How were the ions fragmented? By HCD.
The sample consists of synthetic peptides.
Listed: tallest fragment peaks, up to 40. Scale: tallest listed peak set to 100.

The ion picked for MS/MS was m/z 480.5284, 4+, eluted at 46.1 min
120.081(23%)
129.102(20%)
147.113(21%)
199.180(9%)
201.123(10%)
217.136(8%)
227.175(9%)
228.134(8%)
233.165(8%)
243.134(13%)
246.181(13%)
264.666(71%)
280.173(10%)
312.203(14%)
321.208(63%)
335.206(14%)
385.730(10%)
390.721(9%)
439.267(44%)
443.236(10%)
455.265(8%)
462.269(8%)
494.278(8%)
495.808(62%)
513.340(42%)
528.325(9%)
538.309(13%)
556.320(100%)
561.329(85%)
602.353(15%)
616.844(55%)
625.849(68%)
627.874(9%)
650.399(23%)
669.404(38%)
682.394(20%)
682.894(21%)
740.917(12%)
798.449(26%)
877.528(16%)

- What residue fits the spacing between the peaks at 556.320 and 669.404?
  Subtraction gives 113.084, which matches the residue mass of leucine or isoleucine (L/I) (113.084).

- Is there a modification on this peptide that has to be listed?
  No, none to report.

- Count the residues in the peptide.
  Peptide length = 18 residues.

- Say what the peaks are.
  147.113: y1 +K; 246.181: y2 +V; 513.340: y5 +PAV; 650.399: y6 +H; 877.528: y8 +NL; 439.267: y8++; 495.808: y9++ +L; 561.329: y10++ +M; 625.849: y11++ +E; 682.394: y12++ +L; 455.265: y12+++; 602.353: y16+++; 443.236: b5; 556.320: b6 +L; 669.404: b7 +L; 335.206: b7++; 798.449: b8 +E; 129.102: y1-H2O; 616.844: y11-H2O++; 538.309: b6-H2O; 390.721: b8-H2O++; 528.325: a6; 199.180: internal LL-CO; 227.175: internal LL; 228.134: internal LN; 243.134: internal LE; 682.894: y12++ isotope

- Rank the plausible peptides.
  {"GGTRALLEMLNLHPAVVK": 0.99}

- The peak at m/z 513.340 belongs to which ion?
  The ion y5 gives the peak at m/z 513.340; it corresponds to the last 5 residues (PAVVK), charge 1+.

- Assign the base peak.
  The ion b6 gives the peak at m/z 556.320; it corresponds to the first 6 residues (GGTRAL), charge 1+.

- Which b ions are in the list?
  b5, b6, b7 and b8.